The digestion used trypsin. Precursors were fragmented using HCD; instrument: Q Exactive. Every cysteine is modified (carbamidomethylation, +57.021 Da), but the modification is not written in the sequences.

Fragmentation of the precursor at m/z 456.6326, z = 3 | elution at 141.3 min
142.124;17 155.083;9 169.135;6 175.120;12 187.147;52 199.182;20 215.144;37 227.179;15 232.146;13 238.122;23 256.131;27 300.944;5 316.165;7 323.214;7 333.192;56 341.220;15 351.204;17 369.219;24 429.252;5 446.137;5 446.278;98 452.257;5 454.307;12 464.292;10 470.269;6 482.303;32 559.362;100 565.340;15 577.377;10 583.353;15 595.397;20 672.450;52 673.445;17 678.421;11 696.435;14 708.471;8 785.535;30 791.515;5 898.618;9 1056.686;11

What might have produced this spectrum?
ITPGTILIILTGR (near certain)

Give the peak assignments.
y5 (559.362), y4 (446.278), y3 (333.192), y6 (672.450), a2 (187.147), b2 (215.144), int PGTIL (482.303), y7 (785.535), int TPG (256.131), b4 (369.219), int TPG-H2O (238.122), int IL-CO (199.182), b4-H2O (351.204), a4 (341.220), b6 (583.353), int IL (227.179), b6-H2O (565.340), b7 (696.435), y2 (232.146), y1 (175.120), b7-H2O (678.421), y10 (1056.686), y11^2 (577.377), y8 (898.618), int PG (155.083), y3-NH3 (316.165), b5 (470.269), b8-H2O (791.515), y4-NH3 (429.252), b5-H2O (452.257)

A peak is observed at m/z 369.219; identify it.
Assignment for m/z 369.219: b4, i.e. the first 4 residues (ITPG), charge 1+.

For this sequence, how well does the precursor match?
+15.5 ppm, based on a calculated m/z of 456.6255.